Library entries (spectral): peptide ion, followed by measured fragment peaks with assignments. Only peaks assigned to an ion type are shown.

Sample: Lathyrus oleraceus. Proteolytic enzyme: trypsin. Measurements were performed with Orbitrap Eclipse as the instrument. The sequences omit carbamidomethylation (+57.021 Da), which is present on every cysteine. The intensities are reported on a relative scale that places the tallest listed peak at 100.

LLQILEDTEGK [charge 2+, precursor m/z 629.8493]
101.07 [15] [Q immonium] / 129.10 [5] [y1-18]
147.11 [4] [y1] / 186.12 [5] [y2-18]
199.18 [72] [a2] / 204.13 [19] [y2]
214.15 [15] [LQ-28 internal] / 215.14 [4] [LE-28 internal]
225.12 [6] [LE-18 internal] / 227.18 [27] [b2]
242.15 [21] [LQ internal] / 243.13 [5] [LE internal]
315.17 [6] [y3-18] / 333.18 [9] [y3]
337.23 [3] [b3-18] / 338.21 [6] [b3-17]
355.23 [50] [b3] / 396.19 [8] [y7^2]
416.21 [3] [y4-18] / 434.22 [18] [y4]
468.32 [10] [b4] / 507.76 [59] [y9-18^2]
549.25 [30] [y5] / 660.28 [11] [y6-18]
678.29 [51] [y6] / 773.37 [3] [y7-18]
791.38 [100] [y7] / 904.46 [86] [y8]
1014.50 [9] [y9-18] / 1015.49 [31] [y9-17]
1032.52 [37] [y9] / 1145.61 [6] [y10]
Conf.: very high, 99%

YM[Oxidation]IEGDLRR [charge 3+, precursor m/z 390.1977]
84.04 [5] [E-18 immonium] / 86.10 [21] [L/I immonium]
136.08 [100] [Y immonium] / 158.09 [9] [y1-17]
175.12 [77] [y1] / 214.14 [5] [y3-17^2]
222.66 [79] [y3^2] / 247.11 [12] [b2-64]
308.68 [14] [y5^2] / 311.11 [7] [b2]
314.19 [6] [y2-17] / 364.20 [5] [y6-18^2]
373.20 [14] [y6^2] / 427.28 [7] [y3-17]
429.74 [35] [y7^2] / 444.30 [6] [y3]
599.33 [12] [y5-17] / 728.37 [14] [y6-17]
Conf.: very high, 99%

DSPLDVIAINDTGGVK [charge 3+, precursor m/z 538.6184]
129.10 [5] [y1-18] / 130.09 [4] [y1-17]
147.11 [6] [y1] / 157.13 [11] [IA-28 internal]
175.07 [21] [a2] / 183.15 [12] [PL-28 internal]
185.13 [3] [IA internal] / 203.07 [7] [b2]
211.14 [6] [PL internal] / 228.13 [3] [IN internal]
282.11 [4] [b3-18] / 303.20 [4] [y3]
326.17 [63] [PLD internal] / 328.19 [4] [LDV internal]
360.22 [11] [y4] / 395.19 [5] [b4-18]
399.22 [3] [DVIA internal] / 402.21 [3] [y8^2]
413.20 [5] [b4] / 425.24 [44] [PLDV internal]
461.27 [27] [y5] / 510.22 [11] [b5-18]
528.23 [12] [b5] / 576.30 [25] [y6]
599.30 [3] [a6] / 609.28 [10] [b6-18]
609.36 [13] [PLDVIA internal] / 627.30 [28] [b6]
672.33 [4] [y7-18] / 673.32 [12] [y7-17]
690.34 [100] [y7] / 722.37 [4] [b7-18]
740.38 [10] [b7] / 786.40 [5] [y8-17]
793.41 [4] [b8-18] / 803.43 [42] [y8]
811.42 [8] [b8] / 857.44 [6] [y9-17]
874.46 [52] [y9] / 987.54 [11] [y10]
1201.64 [6] [y12]
Conf.: very high, 99%